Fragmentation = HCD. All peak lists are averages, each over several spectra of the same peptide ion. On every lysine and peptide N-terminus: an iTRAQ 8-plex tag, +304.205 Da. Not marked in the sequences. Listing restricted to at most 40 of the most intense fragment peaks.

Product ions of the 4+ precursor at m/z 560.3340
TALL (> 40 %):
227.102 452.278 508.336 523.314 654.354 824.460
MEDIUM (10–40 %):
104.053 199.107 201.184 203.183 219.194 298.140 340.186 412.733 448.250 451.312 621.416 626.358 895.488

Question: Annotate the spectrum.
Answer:
451.312: y1
508.336: y2
621.416: y3
452.278: b1
523.314: b2
654.354: b3
824.460: b5
895.488: b6
626.358: a3
199.107: int PE-28
227.102: int PE
298.140: int APE
340.186: int PEI
104.053: imm. M

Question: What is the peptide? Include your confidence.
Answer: FAMLGAAGAIAPEILGK
Confidence in the match: 99%

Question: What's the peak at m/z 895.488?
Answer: For m/z 895.488, the assignment is b6: the first 6 residues (FAMLGA), charge 1+.

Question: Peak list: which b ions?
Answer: b1, b2, b3, b5 and b6.

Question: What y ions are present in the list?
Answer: y1, y2 and y3.

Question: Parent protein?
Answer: Photosystem I chlorophyll a/b-binding protein 3-1, chloroplastic (LHCA3, Q9SY97), residues 106 to 122.